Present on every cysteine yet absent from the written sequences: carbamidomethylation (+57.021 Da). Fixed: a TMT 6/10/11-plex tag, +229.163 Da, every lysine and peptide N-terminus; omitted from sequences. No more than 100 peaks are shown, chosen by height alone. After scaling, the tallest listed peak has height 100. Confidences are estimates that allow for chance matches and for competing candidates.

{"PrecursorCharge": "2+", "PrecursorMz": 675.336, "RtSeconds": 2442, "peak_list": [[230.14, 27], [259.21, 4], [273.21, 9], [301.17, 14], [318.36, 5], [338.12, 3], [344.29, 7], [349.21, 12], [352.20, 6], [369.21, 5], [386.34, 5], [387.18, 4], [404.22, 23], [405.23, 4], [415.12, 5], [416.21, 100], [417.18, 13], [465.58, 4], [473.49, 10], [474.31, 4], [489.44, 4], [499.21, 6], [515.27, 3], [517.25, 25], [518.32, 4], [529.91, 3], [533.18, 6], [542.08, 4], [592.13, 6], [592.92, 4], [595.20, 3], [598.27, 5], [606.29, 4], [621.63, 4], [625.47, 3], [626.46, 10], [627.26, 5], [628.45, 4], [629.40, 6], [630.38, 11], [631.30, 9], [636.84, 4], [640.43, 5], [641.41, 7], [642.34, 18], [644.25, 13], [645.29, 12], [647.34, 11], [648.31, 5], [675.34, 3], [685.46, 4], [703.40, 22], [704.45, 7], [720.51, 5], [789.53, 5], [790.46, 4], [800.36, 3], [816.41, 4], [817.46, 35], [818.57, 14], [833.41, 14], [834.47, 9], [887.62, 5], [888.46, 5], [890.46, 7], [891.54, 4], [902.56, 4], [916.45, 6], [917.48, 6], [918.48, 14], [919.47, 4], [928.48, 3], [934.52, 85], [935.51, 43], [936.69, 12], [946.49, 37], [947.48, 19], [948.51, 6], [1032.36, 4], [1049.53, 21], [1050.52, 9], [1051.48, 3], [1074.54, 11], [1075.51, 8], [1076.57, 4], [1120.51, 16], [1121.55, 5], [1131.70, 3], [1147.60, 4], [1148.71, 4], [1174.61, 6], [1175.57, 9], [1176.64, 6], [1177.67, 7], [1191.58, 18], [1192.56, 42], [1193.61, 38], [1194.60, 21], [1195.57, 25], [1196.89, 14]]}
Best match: ADTWNEQTR
How sure: near certain, 99%
Chemical formula: C54[13C]4H89N16[15N]O20
Cleavages seen: 8 of 8
Protein match: Replication protein A subunit (PECAL_4P06070, A0A8J2SMX7)
Protein's organism: Pelagomonas calceolata
Ion assignments: 404.22: y(3), 647.34: y(5), 833.41: y(6), 934.52: y(7), 1049.53: y(8), 301.17: b(1), 416.21: b(2), 517.25: b(3), 703.40: b(4), 817.46: b(5), 946.49: b(6), 1074.54: b(7), 1175.57: b(8), 259.21: y(2)-NH3, 515.27: y(4)-H2O, 629.40: y(5)-H2O, 630.38: y(5)-NH3, 816.41: y(6)-NH3, 916.45: y(7)-H2O, 499.21: b(3)-H2O, 685.46: b(4)-H2O, 800.36: b(5)-NH3, 928.48: b(6)-H2O, 273.21: a(1), 918.48: a(6), 1147.60: a(8), 405.23: y(3) M+1, 417.18: b(2) M+1, 518.32: b(3) M+1, 648.31: y(5) M+1, 704.45: b(4) M+1, 818.57: b(5) M+1, 834.47: y(6) M+1, 935.51: y(7) M+1, 947.48: b(6) M+1, 1050.52: y(8) M+1, 1075.51: b(7) M+1, 1176.64: b(8) M+1

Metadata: Taxonomy: Pelagomonas calceolata. Protease used: trypsin. Mass spectrometer LTQ Orbitrap Velos, fragmentation CID. Fragment tolerance: 0.5 m/z.